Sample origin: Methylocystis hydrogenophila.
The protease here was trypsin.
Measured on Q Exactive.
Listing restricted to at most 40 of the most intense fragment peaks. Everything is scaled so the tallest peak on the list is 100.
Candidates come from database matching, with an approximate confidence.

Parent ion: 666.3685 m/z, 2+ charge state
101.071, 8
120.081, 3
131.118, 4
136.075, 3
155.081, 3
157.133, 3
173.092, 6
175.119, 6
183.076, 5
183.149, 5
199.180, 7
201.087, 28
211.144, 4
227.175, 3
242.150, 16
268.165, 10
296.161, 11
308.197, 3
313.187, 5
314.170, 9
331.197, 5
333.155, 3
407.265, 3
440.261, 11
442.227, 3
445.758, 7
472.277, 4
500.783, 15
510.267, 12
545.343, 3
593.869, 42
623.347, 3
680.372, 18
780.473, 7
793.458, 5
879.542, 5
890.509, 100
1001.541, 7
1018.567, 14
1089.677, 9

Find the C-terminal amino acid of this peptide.
Arginine (R)

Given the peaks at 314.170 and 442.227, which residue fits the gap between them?
The spacing comes out at 128.057. That corresponds to glutamine (Q), residue mass 128.059.

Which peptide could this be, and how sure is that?
EAIQPIGISFTR
Confidence in the match: 99%
Competing matches: none close

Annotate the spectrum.
m/z 175.119: y1 +R
m/z 510.267: y4 +SFT
m/z 623.347: y5 +I
m/z 680.372: y6 +G
m/z 793.458: y7 +I
m/z 890.509: y8 +P
m/z 445.758: y8 2+
m/z 1018.567: y9 +Q
m/z 201.087: b2 +EA
m/z 314.170: b3 +I
m/z 442.227: b4 +Q
m/z 1001.541: y9-NH3
m/z 500.783: y9-H2O 2+
m/z 183.076: b2-H2O
m/z 296.161: b3-H2O
m/z 173.092: a2
m/z 183.149: PI-CO internal
m/z 211.144: PI internal
m/z 242.150: IQ internal
m/z 268.165: PIG internal
m/z 313.187: AIQ internal
m/z 101.071: Imm-Q
m/z 120.081: Imm-F